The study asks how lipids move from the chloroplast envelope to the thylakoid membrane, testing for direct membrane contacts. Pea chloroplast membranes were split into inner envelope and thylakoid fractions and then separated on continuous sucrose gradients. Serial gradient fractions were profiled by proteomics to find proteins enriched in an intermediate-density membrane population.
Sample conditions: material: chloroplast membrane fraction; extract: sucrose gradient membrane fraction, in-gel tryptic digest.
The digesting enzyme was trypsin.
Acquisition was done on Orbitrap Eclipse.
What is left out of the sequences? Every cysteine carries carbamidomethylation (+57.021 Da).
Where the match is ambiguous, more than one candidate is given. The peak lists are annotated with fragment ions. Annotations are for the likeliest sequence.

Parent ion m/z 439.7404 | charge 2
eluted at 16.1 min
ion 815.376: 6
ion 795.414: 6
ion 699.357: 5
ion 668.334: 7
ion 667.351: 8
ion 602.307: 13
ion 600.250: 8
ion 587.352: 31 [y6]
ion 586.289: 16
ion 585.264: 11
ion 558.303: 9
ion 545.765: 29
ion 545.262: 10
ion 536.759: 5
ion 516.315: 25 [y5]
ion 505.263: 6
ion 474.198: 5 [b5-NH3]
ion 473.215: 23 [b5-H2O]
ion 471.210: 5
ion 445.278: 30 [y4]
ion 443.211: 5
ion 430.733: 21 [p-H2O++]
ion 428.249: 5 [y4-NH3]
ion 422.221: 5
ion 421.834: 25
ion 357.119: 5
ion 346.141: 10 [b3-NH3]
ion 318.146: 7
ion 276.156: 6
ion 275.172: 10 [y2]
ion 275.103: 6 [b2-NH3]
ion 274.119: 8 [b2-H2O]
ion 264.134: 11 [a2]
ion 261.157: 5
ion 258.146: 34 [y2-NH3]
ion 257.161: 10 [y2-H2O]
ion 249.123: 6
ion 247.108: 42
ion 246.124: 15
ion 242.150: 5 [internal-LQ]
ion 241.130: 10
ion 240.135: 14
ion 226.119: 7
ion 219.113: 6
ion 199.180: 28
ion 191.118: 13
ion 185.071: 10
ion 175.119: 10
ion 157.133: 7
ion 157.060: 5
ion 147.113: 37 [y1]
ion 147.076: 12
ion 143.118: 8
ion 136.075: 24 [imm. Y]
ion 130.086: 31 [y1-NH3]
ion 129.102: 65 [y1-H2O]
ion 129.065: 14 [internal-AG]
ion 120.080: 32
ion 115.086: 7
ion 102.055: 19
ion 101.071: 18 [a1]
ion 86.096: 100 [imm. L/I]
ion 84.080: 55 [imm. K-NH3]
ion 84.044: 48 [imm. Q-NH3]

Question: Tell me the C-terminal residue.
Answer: It is lysine (K).

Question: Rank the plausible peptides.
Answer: QYAAGLQK - very strong